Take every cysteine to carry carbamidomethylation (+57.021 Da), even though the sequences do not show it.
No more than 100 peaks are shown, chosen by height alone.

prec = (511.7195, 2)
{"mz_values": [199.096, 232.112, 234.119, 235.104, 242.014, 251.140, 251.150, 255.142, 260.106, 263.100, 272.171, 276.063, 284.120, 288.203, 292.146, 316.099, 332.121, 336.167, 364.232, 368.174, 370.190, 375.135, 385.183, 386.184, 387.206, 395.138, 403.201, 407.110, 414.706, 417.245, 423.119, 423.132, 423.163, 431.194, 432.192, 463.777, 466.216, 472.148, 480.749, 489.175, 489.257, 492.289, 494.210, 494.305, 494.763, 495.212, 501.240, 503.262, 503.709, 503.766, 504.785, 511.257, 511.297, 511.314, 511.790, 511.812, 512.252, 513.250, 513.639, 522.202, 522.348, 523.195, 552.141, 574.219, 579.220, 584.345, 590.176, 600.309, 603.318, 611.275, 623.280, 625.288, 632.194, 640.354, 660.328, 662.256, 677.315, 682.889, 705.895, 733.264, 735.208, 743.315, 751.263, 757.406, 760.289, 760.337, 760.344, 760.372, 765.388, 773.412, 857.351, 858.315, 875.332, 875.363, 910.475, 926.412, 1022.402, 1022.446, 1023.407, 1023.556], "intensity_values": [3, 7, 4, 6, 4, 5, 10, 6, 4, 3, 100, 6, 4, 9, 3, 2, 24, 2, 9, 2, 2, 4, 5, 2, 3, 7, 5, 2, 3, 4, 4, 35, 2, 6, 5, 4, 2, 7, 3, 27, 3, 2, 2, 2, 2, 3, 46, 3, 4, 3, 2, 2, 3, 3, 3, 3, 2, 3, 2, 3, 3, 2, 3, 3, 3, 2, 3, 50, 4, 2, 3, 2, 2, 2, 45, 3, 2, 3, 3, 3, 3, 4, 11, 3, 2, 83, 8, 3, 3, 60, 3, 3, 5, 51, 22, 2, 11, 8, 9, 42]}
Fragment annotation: 272.171 is y(2) | 501.240 is y(4) | 600.309 is y(5) | 760.337 is y(6) | 875.363 is y(7) | 263.100 is b(2) | 423.132 is b(3) | 522.202 is b(4) | 751.263 is b(6) | 255.142 is y(2)-NH3 | 292.146 is y(5)-NH3++ | 743.315 is y(6)-NH3 | 857.351 is y(7)-H2O | 733.264 is b(6)-H2O | 235.104 is a(2) | 395.138 is a(3) | 232.112 is int(CV-CO) | 260.106 is int(CV) | 276.063 is int(DC) | 489.175 is int(DCVN)
Candidate sequences:
1) FDCVNDPR	very high
PTMs: only the fixed ones
Formula: C42H63N13O15S
Matched intensity: 50%
Bond coverage: 5 of 7
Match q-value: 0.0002
Taxon: Akkermansia muciniphila
Observed mass: 1021.424 Da
Residues the ladder does not order: N5-D6, P7-R8

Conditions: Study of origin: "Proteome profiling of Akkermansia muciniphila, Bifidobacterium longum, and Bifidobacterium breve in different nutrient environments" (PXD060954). Derived from Akkermansia muciniphila ATCC BAA-835. The sample: strain: ATCC BAA-835; treatment: monoculture; medium: BHI base medium; material: cell pellet; time: 24 h. Proteins were cut into peptides with trypsin. Analysis was carried out on timsTOF Pro.